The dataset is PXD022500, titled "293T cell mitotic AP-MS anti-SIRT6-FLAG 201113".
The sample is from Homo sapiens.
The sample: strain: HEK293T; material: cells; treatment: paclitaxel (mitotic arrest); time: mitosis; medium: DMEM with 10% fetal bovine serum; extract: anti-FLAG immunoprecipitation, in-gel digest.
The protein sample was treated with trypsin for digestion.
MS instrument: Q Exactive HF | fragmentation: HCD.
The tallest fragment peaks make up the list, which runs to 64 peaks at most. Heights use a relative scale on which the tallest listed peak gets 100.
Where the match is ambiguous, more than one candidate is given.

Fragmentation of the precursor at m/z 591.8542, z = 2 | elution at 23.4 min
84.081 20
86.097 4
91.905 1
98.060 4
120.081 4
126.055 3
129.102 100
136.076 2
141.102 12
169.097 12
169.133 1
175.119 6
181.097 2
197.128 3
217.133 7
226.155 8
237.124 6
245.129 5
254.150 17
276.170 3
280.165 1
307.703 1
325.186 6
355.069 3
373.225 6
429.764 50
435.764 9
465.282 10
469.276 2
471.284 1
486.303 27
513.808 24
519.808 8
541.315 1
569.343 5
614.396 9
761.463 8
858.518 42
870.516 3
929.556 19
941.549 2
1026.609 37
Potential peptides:
* (+57.02)-VPAPFKPITR - favoured
Peak assignments:
mz,ion
84.081,imm K-NH3
86.097,imm L/I
120.081,imm F
129.102,a1
141.102,PA-CO internal
169.097,PA internal
175.119,y1
217.133,PF-CO internal
226.155,a2
245.129,PF internal
254.150,b2
276.170,FK internal
307.703,y5^2+
325.186,b3
373.225,PFK internal
429.764,y7^2+
465.282,y8^2+
469.276,y4-NH3
486.303,y4
513.808,y9^2+
541.315,PAPFK internal
614.396,y5
761.463,y6
858.518,y7
929.556,y8
1026.609,y9